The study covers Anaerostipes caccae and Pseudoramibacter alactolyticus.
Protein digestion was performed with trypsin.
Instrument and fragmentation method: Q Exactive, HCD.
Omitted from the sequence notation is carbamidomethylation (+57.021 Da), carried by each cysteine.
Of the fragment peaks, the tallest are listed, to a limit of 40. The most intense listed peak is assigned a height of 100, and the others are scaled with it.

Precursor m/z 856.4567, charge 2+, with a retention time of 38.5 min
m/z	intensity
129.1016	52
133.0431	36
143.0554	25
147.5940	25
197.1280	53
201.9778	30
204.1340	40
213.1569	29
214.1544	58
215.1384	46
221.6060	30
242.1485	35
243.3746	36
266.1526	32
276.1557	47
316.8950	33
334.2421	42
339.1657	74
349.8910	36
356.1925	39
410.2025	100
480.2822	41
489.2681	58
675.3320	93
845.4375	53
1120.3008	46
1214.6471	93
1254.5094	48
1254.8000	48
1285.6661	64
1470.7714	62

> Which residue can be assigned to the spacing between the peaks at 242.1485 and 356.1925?
Difference 114.0440, in line with asparagine (N) (residue mass 114.0429).

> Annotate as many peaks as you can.
y2 (276.1557); y4 (489.2681); y6 (675.3320); y8 (845.4375); y11 (1214.6471); y12 (1285.6661); y14 (1470.7714); b2 (242.1485); b3 (356.1925); y1-H2O (129.1016); b3-NH3 (339.1657); b4-NH3 (410.2025); a2 (214.1544)

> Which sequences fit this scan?
QLNAAQIQAVADNVEK - very high

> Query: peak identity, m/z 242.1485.
Assignment for m/z 242.1485: b2, i.e. the first 2 residues (QL), charge 1+.

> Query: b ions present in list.
b2 and b3.

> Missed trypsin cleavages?
None were missed.

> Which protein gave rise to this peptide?
Anaerobic ribonucleoside-triphosphate reductase (nrdD, E6MF34, Pseudoramibacter alactolyticus), residues 35 to 50.